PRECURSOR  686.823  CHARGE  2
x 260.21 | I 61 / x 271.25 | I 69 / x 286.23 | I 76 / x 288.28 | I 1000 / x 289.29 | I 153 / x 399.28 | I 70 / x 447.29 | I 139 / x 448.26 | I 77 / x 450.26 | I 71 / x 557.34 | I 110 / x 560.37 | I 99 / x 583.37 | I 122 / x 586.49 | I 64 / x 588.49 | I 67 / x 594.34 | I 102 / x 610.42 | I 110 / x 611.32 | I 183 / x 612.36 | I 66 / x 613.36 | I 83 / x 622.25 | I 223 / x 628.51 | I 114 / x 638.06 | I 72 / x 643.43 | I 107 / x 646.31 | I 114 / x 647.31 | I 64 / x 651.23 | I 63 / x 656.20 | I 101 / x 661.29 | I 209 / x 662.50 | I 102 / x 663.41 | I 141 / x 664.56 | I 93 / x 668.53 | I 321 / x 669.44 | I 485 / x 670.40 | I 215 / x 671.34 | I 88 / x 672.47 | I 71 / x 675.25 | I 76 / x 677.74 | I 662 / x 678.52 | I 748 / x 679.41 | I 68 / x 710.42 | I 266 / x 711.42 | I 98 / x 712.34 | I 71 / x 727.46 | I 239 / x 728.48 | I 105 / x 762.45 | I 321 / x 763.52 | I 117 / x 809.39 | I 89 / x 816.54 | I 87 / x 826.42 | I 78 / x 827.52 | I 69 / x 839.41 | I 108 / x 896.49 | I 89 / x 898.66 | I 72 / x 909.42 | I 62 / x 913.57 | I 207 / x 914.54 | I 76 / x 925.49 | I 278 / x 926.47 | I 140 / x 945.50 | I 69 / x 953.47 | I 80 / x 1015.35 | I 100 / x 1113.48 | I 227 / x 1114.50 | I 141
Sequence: MANMYTTLNASR
Conf.: 90%
Theoretical neutral mass: 1371.6275 Da | Explained intensity: 26% | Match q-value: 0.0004 | Neutral mass: 1371.631 Da | Order not shown by the fragments: M1-M4, N9-R12
Matched peaks:
| m/z | ion |
|---|---|
| 677.74 | prec-H2O++ |
| 762.45 | y(7) |
| 925.49 | y(8) |
| 661.29 | y(6) |
| 611.32 | b(5) |
| 447.29 | y(4) |
| 583.37 | a(5) |
| 763.52 | y(7) isotope |
| 643.43 | y(6)-H2O |
| 594.34 | b(5)-NH3 |
| 560.37 | y(5) |
| 448.26 | b(4) |
| 712.34 | b(6) |
| 612.36 | b(5) isotope |
| 909.42 | b(8)-NH3 |

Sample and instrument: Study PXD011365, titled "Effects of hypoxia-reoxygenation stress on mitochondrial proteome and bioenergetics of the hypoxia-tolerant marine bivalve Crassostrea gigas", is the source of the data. Origin (species): Magallana gigas. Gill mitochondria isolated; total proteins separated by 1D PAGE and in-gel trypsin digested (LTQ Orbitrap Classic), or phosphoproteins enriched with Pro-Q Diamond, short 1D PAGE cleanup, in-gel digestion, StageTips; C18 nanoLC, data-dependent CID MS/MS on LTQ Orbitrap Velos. Recorded for this sample: material: gill mitochondria; extract: phosphoprotein-enriched mitochondrial proteins. Digestion: trypsin. Fragmented using CID. Fragment tolerance: 0.5 m/z.